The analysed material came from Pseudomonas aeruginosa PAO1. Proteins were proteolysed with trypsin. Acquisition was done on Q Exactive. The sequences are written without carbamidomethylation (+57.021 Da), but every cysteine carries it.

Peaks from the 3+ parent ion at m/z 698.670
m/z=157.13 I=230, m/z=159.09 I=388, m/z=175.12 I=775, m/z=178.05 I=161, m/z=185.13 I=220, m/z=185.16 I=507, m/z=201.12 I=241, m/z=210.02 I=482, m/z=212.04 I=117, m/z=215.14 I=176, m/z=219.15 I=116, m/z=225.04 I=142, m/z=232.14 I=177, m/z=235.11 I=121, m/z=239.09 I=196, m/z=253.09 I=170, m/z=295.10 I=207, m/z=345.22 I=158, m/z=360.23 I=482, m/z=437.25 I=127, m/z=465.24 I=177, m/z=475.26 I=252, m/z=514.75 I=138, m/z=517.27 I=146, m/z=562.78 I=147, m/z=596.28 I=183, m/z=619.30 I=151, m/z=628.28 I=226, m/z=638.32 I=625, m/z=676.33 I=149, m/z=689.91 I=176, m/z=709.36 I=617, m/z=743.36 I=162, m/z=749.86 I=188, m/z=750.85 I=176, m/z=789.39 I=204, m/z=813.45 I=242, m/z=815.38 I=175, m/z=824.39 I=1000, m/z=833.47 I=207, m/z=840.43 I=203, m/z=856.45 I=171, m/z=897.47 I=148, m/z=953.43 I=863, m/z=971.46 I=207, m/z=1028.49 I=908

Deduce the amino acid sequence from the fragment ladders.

Charge 3+ and m/z 698.670 put the neutral mass of the precursor at 2092.988 Da.

y series, C-terminal residue first, counted from water plus a proton (19.018):
y1 175.12: +156.10 = R
y2 232.14: +57.02 = G
y3 360.23: +128.09 = K
y4 475.26: +115.03 = D
y5 638.32: +163.06 = Y
y6 709.36: +71.04 = A
y7 824.39: +115.03 = D
y8 953.43: +129.04 = E
What remains between the final y ion and the whole peptide (MH+)? 1140.57 = a stretch of undetermined residues

From a start of one proton (1.007), the b ions read from the N-terminal end:
b(n) 465.24: +464.23 = a stretch of undetermined residues
b(n) 596.28: +131.04 = M
b(n) 743.36: +147.08 = F
b(n) 971.46: +228.10 = a gap (could be D + L/I, or E + V, or M + P, or N + N, in either order)
b(n) 1028.49: +57.03 = G

Between the cleavages of b 1028.49 and y 953.43, by the precursor mass: 113.08 = L/I

The steps fix {464.23}MF{228.10}GLEDAYDKGR, where a mass stands for residues that they leave open. Each L may be isoleucine.

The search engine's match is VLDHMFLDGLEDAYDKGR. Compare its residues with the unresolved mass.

VLDH accounts for the 464.23 gap (calc. 464.238).
LD accounts for the 228.10 gap (calc. 228.111).
The peptide's calculated mass is 2092.989 Da.

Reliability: firm
Fragment assignments: 175.12 [y1] | 232.14 [y2] | 360.23 [y3] | 475.26 [y4] | 638.32 [y5] | 709.36 [y6] | 824.39 [y7] | 953.43 [y8] | 676.33 [y12^2] | 749.86 [y13^2] | 815.38 [y14^2] | 465.24 [b4] | 596.28 [b5] | 743.36 [b6] | 971.46 [b8] | 1028.49 [b9] | 514.75 [b9^2] | 185.16 [a2] | 437.25 [a4] | 235.11 [internal AY] | 253.09 [internal DH]